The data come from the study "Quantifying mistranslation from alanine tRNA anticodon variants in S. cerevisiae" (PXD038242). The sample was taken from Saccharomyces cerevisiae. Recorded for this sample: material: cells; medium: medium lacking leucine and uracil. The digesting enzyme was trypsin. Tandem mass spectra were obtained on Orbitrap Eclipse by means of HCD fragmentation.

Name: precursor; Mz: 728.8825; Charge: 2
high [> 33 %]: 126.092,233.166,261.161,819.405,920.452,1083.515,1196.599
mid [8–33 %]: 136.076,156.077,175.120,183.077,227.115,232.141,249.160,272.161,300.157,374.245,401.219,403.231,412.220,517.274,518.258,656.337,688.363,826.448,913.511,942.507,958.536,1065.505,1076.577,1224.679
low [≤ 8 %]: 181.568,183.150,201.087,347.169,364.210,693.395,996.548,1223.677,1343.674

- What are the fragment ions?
  175.120 (y1 +R); 403.231 (y3 +VE); 518.258 (y4 +D); 688.363 (y5 +K[Acetyl]); 819.405 (y6 +M); 920.452 (y7 +T); 1083.515 (y8 +Y); 1196.599 (y9 +L); 1343.674 (y10 +F); 261.161 (b2 +LF); 374.245 (b3 +L); 1065.505 (y8-H2O); 233.166 (a2); 126.092 (immonium K(ac)-NH3); 136.076 (immonium Y)

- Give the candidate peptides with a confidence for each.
  LFLYTMK[Acetyl]DVER - firm, 99%

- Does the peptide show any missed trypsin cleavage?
  No missed sites.